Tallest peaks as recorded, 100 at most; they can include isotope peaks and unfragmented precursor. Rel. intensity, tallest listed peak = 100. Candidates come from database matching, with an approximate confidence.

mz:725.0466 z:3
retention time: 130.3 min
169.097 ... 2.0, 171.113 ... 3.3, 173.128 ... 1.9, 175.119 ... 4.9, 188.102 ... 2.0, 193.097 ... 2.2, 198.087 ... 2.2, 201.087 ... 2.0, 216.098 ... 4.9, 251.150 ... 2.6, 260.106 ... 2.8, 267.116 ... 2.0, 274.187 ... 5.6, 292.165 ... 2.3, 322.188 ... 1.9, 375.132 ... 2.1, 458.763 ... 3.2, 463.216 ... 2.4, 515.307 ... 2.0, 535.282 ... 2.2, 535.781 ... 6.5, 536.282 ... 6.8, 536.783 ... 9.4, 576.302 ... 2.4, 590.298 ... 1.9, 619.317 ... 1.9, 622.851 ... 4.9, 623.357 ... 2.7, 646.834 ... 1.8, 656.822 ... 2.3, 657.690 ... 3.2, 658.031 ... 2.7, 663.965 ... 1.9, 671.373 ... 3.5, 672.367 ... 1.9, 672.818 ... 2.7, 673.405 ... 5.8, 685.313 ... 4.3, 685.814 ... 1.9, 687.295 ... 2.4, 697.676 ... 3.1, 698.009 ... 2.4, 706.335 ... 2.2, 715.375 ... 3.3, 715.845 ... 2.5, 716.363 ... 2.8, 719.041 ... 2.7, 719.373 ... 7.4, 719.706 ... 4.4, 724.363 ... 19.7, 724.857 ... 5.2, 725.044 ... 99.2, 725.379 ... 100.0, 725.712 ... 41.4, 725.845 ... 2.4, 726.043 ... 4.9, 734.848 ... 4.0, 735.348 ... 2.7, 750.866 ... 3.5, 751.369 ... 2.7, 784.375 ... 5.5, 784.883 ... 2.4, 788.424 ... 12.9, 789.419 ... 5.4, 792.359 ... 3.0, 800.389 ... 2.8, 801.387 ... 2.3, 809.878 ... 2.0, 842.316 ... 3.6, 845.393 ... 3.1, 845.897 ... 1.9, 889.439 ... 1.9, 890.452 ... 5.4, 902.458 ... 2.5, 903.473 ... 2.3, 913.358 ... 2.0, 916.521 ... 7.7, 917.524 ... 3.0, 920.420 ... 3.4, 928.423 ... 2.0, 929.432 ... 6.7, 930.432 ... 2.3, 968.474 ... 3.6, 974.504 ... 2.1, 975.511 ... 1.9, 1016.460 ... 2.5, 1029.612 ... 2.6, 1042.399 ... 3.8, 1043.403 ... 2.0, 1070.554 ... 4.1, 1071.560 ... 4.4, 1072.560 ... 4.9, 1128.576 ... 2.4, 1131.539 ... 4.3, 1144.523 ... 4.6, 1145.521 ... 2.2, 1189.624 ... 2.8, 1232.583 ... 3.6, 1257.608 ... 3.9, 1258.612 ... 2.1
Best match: SDRDVNLESQLKDGQITVR
Match probability: 0.99
PTMs: none
Molecular formula: C89H153N29O34
Monoisotopic mass: 2172.1135 Da
Precursor mass error: +2.1 ppm
Explained intensity: 61%
Backbone bonds with an ion: 10 of 18
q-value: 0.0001
Neutral mass: 2172.118 Da
Fragment annotation:
175.119 y1
274.187 y2
673.405 y6
788.424 y7
916.521 y8
458.763 y8²⁺
1029.612 y9
515.307 y9²⁺
622.851 y11²⁺
657.690 y17³⁺
800.389 b7
929.432 b8
1016.460 b9
1144.523 b10
1257.608 b11
750.866 b13²⁺
719.041 parent-H2O³⁺
719.373 parent-NH3³⁺
725.044 parent³⁺
623.357 y11²⁺ isotope
719.706 parent-NH3³⁺ isotope
725.379 parent³⁺ isotope
725.712 parent³⁺ 2nd isotope
726.043 parent³⁺ 3rd isotope
751.369 b13²⁺ isotope
801.387 b7 isotope
917.524 y8 isotope
930.432 b8 isotope
1145.521 b10 isotope
1258.612 b11 isotope

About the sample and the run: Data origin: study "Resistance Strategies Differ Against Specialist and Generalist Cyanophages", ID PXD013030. Conditions of this sample: organism: Synechococcus; treatment: cyanophage infection. The digest was prepared with trypsin. Instrument: Q Exactive, HCD.